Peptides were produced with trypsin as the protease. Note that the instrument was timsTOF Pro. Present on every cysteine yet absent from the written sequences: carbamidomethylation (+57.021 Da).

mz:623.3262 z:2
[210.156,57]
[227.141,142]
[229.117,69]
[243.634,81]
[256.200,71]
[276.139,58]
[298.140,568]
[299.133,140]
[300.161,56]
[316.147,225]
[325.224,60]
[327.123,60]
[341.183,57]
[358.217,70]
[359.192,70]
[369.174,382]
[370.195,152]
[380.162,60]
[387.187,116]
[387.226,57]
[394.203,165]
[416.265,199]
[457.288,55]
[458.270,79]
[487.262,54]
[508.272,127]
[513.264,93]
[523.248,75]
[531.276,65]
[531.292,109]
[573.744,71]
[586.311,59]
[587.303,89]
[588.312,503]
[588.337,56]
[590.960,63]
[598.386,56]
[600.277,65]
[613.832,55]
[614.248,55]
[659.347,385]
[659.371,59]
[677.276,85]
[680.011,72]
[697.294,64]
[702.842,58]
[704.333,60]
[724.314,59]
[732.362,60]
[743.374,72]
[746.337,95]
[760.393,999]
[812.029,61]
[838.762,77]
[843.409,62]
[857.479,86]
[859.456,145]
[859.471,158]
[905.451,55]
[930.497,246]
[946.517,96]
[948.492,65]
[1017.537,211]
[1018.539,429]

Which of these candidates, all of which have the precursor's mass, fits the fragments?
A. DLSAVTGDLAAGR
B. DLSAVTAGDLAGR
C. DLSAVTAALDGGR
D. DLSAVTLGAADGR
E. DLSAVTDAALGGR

Best fit: B

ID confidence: 0.99
Ions assigned: 229.117 -> b2; 298.140 -> b3-H2O; 316.147 -> b3; 359.192 -> a4; 369.174 -> b4-H2O; 387.187 -> b4; 416.265 -> y4; 531.292 -> y5; 587.303 -> b6; 588.312 -> y6; 659.347 -> y7; 743.374 -> y8-NH3; 760.393 -> y8; 859.456 -> y9; 930.497 -> y10; 1017.537 -> y11